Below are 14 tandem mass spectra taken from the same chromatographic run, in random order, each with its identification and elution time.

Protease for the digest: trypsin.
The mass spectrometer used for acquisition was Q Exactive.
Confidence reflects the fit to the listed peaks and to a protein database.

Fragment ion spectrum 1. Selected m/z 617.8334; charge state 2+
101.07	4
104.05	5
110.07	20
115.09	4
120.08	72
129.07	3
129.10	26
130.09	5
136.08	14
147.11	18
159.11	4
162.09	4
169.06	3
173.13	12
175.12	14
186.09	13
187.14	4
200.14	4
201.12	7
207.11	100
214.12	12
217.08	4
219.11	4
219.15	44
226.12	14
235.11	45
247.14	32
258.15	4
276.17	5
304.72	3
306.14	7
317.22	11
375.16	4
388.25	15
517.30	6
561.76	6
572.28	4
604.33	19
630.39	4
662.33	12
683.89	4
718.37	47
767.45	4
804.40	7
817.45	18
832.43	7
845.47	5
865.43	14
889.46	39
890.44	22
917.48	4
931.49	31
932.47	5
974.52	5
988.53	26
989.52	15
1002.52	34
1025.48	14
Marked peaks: 175.12: y1; 276.17: y2; 662.33: y5; 832.43: y7; 889.46: y8; 988.53: y9; 247.14: b2; 219.15: a2; 214.12: VGG internal; 120.08: immonium F
Candidate peptides:
1. VFVGGLAWETR, 0.99
Recorded at 125.4 min

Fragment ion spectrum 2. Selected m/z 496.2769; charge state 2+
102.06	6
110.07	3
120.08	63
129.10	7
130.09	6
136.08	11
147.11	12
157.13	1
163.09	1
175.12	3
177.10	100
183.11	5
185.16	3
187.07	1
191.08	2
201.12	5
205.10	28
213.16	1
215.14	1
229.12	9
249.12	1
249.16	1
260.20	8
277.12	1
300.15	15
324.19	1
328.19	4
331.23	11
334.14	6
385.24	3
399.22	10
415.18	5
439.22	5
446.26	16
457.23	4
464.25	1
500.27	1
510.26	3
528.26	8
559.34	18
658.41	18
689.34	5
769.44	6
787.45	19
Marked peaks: 147.11: y1; 260.20: y2; 331.23: y3; 446.26: y4; 559.34: y5; 658.41: y6; 787.45: y7; 205.10: b2; 334.14: b3; 129.10: y1-H2O; 130.09: y1-NH3; 769.44: y7-H2O; 177.10: a2; 185.16: VI-CO internal; 187.07: DA internal; 201.12: EV-CO internal; 213.16: VI internal; 229.12: EV internal; 249.12: FE-CO internal; 277.12: FE internal; 300.15: IDA internal; 328.19: VID internal; 399.22: VIDA internal; 457.23: EVID internal; 102.06: immonium E; 120.08: immonium F
Candidate peptides:
1. GFEVIDAIK, 0.99
Recorded at 115.9 min

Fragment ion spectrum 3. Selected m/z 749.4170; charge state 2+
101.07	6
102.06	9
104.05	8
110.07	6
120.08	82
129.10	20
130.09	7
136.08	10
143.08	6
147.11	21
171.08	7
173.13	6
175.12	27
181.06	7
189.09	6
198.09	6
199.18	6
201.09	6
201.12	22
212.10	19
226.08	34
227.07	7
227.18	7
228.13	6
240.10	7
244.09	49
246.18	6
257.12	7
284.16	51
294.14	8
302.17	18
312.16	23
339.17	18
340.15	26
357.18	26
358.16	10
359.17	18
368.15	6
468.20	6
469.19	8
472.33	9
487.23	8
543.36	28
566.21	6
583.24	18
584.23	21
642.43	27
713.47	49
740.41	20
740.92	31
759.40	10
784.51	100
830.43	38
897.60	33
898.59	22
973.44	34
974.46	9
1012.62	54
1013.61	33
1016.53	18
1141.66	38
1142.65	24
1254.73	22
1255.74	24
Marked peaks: 175.12: y1; 472.33: y4; 543.36: y5; 642.43: y6; 713.47: y7; 784.51: y8; 897.60: y9; 1012.62: y10; 1141.66: y11; 1254.73: y12; 244.09: b2; 357.18: b3; 226.08: b2-H2O; 227.07: b2-NH3; 339.17: b3-H2O; 340.15: b3-NH3; 469.19: b4-NH3; 583.24: b5-H2O; 584.23: b5-NH3; 101.07: a1; 740.41: precursor-H2O²⁺; 740.92: precursor-NH3²⁺; 143.08: AA internal; 358.16: DLE internal; 102.06: immonium E; 1255.74: y12 iso1
Candidate peptides:
1. QDLEDIAAVALALR, 0.99
Recorded at 196.0 min

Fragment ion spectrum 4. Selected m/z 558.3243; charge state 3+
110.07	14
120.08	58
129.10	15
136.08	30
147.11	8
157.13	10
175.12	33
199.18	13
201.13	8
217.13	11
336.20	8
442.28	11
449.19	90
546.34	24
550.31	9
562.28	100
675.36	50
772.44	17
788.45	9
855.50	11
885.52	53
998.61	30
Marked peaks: 175.12: y1; 449.19: y4; 562.28: y5; 675.36: y6; 788.45: y7; 336.20: b3; 217.13: b4²⁺; 546.34: b5; 772.44: b7; 885.52: b8; 998.61: b9; 110.07: immonium H
Candidate peptides:
1. VVHPIPEILILGC(+57.02)GR, 0.99
Recorded at 147.0 min

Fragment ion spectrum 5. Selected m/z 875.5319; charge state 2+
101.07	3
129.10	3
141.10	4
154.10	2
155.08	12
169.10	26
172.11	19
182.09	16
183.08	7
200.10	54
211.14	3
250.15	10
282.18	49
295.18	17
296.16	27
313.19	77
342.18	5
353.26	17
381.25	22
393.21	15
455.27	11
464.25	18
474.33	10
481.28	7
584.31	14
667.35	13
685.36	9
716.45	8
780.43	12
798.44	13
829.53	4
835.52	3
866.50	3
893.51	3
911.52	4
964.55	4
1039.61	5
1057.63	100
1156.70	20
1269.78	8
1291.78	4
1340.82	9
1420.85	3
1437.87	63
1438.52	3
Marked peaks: 474.33: y4; 716.45: y6; 1057.63: y9; 1156.70: y10; 1269.78: y11; 1340.82: y12; 1437.87: y13; 200.10: b2; 313.19: b3; 481.28: b5; 129.10: y1-H2O; 1420.85: y13-NH3; 182.09: b2-H2O; 183.08: b2-NH3; 295.18: b3-H2O; 296.16: b3-NH3; 393.21: b4-NH3; 464.25: b5-NH3; 101.07: a1; 172.11: a2; 141.10: PA-CO internal; 169.10: PA internal; 211.14: LP internal; 282.18: ALP internal; 342.18: PML internal; 381.25: PALV internal; 455.27: PMLL internal; 584.31: PMLLE internal; 685.36: PMLLET internal
Candidate peptides:
1. QALPALVPMLLETLLK, 0.99
Recorded at 255.1 min

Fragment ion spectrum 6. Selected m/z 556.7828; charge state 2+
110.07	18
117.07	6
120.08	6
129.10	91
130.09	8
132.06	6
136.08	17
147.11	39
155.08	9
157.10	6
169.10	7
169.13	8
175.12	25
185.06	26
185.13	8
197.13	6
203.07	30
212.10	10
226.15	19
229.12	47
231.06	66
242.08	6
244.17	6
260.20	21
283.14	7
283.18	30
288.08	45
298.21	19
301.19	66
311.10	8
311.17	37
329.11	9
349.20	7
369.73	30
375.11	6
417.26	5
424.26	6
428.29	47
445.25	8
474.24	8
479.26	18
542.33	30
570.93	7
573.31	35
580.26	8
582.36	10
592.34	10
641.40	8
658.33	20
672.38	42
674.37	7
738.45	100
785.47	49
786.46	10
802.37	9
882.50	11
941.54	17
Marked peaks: 147.11: y1; 260.20: y2; 428.29: y4; 542.33: y5; 641.40: y6; 738.45: y7; 369.73: y7²⁺; 882.50: y9; 231.06: b2; 288.08: b3; 375.11: b4; 129.10: y1-H2O; 130.09: y1-NH3; 203.07: a2; 283.14: NPA internal; 311.17: PVN internal; 479.26: PVNPA internal; 592.34: PVNPAI internal
Candidate peptides:
1. DDGSPVNPAIK, 0.99
Recorded at 48.2 min

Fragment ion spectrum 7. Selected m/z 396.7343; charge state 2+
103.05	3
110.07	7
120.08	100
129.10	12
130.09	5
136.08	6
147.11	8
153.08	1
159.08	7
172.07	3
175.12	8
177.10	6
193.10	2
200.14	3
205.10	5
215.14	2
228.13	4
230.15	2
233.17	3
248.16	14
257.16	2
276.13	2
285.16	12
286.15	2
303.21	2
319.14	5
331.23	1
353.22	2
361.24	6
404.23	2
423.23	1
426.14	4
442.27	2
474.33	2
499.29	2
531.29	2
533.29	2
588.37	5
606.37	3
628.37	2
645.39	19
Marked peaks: 147.11: y1; 248.16: y2; 361.24: y3; 474.33: y4; 588.37: y5; 645.39: y6; 205.10: b2; 319.14: b3; 129.10: y1-H2O; 130.09: y1-NH3; 230.15: y2-H2O; 628.37: y6-NH3; 177.10: a2; 172.07: GN internal; 200.14: NL-CO internal; 215.14: IT internal; 228.13: NL internal; 285.16: GNL internal; 442.27: NLIT internal; 120.08: immonium F
Candidate peptides:
1. FGNLITK, 0.99
Recorded at 59.4 min

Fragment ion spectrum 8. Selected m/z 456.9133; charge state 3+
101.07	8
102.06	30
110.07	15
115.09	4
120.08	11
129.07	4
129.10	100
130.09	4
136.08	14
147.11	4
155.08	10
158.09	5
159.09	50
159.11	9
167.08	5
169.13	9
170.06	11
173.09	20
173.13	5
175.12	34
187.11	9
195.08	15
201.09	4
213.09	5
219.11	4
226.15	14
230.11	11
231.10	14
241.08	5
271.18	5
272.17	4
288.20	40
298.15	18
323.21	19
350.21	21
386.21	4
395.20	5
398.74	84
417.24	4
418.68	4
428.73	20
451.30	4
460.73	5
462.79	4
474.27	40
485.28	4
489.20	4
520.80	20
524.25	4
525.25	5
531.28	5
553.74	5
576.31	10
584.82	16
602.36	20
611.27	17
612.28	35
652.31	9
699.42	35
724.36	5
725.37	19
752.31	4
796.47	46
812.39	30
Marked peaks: 175.12: y1; 288.20: y2; 417.24: y3; 474.27: y4; 602.36: y5; 699.42: y6; 350.21: y6²⁺; 796.47: y7; 398.74: y7²⁺; 462.79: y8²⁺; 158.09: y1-NH3; 271.18: y2-NH3; 241.08: b2-H2O; 652.31: b5-H2O; 102.06: a1; 231.10: a2; 226.15: KP internal; 323.21: KPP internal; 451.30: KPPK internal; 159.09: immonium W
Candidate peptides:
1. EEWKPPKGEIR, 0.99
Recorded at 50.5 min

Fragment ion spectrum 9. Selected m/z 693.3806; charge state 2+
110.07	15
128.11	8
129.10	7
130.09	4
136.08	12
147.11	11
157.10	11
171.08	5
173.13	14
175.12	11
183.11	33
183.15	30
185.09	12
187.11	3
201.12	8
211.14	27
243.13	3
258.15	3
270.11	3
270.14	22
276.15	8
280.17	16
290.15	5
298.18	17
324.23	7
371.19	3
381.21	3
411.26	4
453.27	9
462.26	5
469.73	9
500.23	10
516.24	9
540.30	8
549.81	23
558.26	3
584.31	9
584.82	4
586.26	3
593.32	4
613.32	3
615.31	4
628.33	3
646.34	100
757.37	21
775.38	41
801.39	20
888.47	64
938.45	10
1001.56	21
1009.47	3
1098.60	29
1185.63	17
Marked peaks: 147.11: y1; 276.15: y2; 462.26: y4; 646.34: y6; 775.38: y7; 888.47: y8; 1001.56: y9; 1098.60: y10; 549.81: y10²⁺; 1185.63: y11; 593.32: y11²⁺; 201.12: b2; 129.10: y1-H2O; 130.09: y1-NH3; 258.15: y2-H2O; 628.33: y6-H2O; 757.37: y7-H2O; 584.31: y11-H2O²⁺; 183.11: b2-H2O; 270.14: b3-H2O; 173.13: a2; 157.10: SP-CO internal; 183.15: PL-CO internal; 185.09: SP internal; 187.11: SV internal; 211.14: PL internal; 243.13: LE internal; 280.17: SPL-H2O internal; 298.18: SPL internal; 324.23: PLL internal; 411.26: SPLL internal; 453.27: PLLE internal; 500.23: PSSVE internal
Candidate peptides:
1. VTSPLLEPSSVEK, 0.99
Recorded at 86.7 min

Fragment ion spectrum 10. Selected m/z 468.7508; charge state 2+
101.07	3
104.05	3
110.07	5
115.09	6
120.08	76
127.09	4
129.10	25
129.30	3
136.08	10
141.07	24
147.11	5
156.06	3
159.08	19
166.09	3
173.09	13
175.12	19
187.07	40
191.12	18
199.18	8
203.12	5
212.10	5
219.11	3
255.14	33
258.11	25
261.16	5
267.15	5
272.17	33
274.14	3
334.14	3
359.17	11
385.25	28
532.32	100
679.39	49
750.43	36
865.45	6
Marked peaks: 175.12: y1; 272.17: y2; 385.25: y3; 532.32: y4; 679.39: y5; 750.43: y6; 865.45: y7; 187.07: b2; 258.11: b3; 255.14: y2-NH3; 159.08: a2; 191.12: AF-CO internal; 219.11: AF internal; 261.16: FI internal; 334.14: DAF internal; 120.08: immonium F
Candidate peptides:
1. ADAFFIPR, 0.99
Recorded at 107.3 min

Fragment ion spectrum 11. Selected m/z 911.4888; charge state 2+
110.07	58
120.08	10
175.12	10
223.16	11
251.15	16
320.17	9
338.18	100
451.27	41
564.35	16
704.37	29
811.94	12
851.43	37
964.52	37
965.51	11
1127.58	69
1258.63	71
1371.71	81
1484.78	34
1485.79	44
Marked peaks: 175.12: y1; 704.37: y6; 851.43: y7; 964.52: y8; 1127.58: y9; 1258.63: y10; 1371.71: y11; 1484.78: y12; 338.18: b3; 451.27: b4; 564.35: b5; 320.17: b3-H2O; 223.16: HL-CO internal; 251.15: HL internal; 110.07: immonium H; 120.08: immonium F; 1485.79: y12 iso1
Candidate peptides:
1. TVHLLMYLFTNTNVR, 0.99
Recorded at 174.6 min

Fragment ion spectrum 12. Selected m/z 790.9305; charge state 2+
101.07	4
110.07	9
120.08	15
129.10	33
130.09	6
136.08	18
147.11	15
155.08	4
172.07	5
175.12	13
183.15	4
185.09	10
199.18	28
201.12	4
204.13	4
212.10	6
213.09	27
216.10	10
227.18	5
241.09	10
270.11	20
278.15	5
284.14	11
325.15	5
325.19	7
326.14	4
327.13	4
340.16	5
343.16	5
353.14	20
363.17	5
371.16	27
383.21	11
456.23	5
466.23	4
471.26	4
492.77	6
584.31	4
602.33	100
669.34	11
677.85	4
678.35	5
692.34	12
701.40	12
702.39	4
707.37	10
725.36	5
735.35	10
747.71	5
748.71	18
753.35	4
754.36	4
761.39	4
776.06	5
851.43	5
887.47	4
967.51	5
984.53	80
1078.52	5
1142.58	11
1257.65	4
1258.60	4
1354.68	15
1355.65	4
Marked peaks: 147.11: y1; 278.15: y2; 602.33: y5; 701.40: y6; 887.47: y7; 984.53: y8; 492.77: y8²⁺; 1142.58: y10; 1354.68: y12; 677.85: y12²⁺; 227.18: b2; 129.10: y1-H2O; 130.09: y1-NH3; 967.51: y8-NH3; 199.18: a2; 185.09: PD-CO internal; 212.10: PN internal; 213.09: PD internal; 270.11: PDG internal; 284.14: PW internal; 325.19: PNL internal; 371.16: PDGT internal; 383.21: PWV internal; 456.23: PNLM internal; 678.35: y12²⁺ iso1
Candidate peptides:
1. ILPDGTPWVPNLMK, 0.99
Recorded at 162.9 min

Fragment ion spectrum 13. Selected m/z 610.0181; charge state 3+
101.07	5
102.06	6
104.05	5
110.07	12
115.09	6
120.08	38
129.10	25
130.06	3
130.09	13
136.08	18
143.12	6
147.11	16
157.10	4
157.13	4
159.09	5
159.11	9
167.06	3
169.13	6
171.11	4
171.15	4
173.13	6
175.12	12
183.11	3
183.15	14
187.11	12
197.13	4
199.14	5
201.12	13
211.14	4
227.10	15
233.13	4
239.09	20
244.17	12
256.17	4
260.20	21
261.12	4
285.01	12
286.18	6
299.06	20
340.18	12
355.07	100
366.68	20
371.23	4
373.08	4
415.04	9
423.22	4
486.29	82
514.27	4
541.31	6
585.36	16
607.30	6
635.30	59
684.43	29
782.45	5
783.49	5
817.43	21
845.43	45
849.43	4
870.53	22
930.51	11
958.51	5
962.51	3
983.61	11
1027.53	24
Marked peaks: 147.11: y1; 260.20: y2; 486.29: y4; 585.36: y5; 684.43: y6; 783.49: y7; 870.53: y8; 983.61: y9; 635.30: b5; 366.68: b6²⁺; 845.43: b7; 423.22: b7²⁺; 958.51: b8; 129.10: y1-H2O; 130.09: y1-NH3; 371.23: y3-H2O; 1027.53: b9-H2O; 514.27: b9-H2O²⁺; 607.30: a5; 817.43: a7; 159.11: SV-CO internal; 169.13: VP-CO internal; 171.15: VV-CO internal; 173.13: LS-CO internal; 183.11: LS-H2O internal; 183.15: PI-CO internal; 187.11: SV internal; 197.13: VP internal; 199.14: VV internal; 201.12: LS internal; 211.14: PI internal; 227.10: PE internal; 286.18: SVV internal; 340.18: PEL internal; 102.06: immonium E; 104.05: immonium M; 136.08: immonium Y
Candidate peptides:
1. YRPSMPILSVVVPELK, 0.99
Recorded at 177.8 min

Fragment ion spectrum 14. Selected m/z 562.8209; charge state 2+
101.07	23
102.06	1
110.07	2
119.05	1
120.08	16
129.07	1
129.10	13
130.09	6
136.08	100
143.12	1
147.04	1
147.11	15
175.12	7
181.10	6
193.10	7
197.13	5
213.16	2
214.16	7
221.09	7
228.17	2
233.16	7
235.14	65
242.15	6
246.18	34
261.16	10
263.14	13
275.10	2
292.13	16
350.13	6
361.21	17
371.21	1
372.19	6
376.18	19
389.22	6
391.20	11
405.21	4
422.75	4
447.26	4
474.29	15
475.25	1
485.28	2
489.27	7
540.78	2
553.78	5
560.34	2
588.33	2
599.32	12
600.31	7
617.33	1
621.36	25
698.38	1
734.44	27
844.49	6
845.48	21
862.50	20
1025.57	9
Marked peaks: 147.11: y1; 246.18: y2; 361.21: y3; 474.29: y4; 621.36: y5; 734.44: y6; 862.50: y7; 1025.57: y8; 263.14: b2; 391.20: b3; 129.10: y1-H2O; 130.09: y1-NH3; 228.17: y2-H2O; 844.49: y7-H2O; 845.48: y7-NH3; 422.75: y7-H2O²⁺; 235.14: a2; 214.16: QL-CO internal; 233.16: LF-CO internal; 242.15: QL internal; 261.16: LF internal; 292.13: YQ internal; 376.18: FLD internal; 389.22: QLF internal; 405.21: YQL internal; 489.27: LFLD internal; 101.07: immonium Q; 120.08: immonium F; 136.08: immonium Y
Candidate peptides:
1. VYQLFLDVK, 0.99
Recorded at 135.2 min